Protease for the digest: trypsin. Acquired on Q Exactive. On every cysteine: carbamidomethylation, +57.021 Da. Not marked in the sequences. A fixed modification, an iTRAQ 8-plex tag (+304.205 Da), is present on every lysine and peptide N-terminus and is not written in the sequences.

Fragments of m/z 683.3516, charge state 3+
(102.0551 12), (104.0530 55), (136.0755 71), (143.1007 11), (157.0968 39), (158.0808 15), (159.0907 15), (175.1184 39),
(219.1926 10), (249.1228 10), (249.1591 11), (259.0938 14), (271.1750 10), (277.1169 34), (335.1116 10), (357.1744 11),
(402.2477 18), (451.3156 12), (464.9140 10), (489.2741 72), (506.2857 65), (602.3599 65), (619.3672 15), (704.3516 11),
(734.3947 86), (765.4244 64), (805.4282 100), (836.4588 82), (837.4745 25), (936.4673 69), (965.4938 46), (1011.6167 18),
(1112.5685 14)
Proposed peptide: SNIDAMFEAYISNLR (high, 99%)
PTMs: only the fixed ones
Elemental formula: C83[13C]7H142N23[15N]O28S
Theoretical neutral mass: 2047.0351 Da
Error: -1.1 ppm
Intensity explained: 81%
Bonds covered: 12 of 14
Protein's organism: Ctenopharyngodon idella
Observed mass: 2047.033 Da
Assignments:
805.43	b(5)+
734.39	b(4)+
836.46	y(7)+
489.27	y(4)+
136.08	imm Y
936.47	b(6)+
602.36	y(5)+
506.29	b(2)+
765.42	y(6)+
104.05	imm M
965.49	y(8)+
175.12	y(1)+
277.12	internal FE
402.25	y(3)+
619.37	b(3)+
1112.57	y(9)+
102.06	imm E
271.18	y(2)-NH3+
249.12	internal FE-CO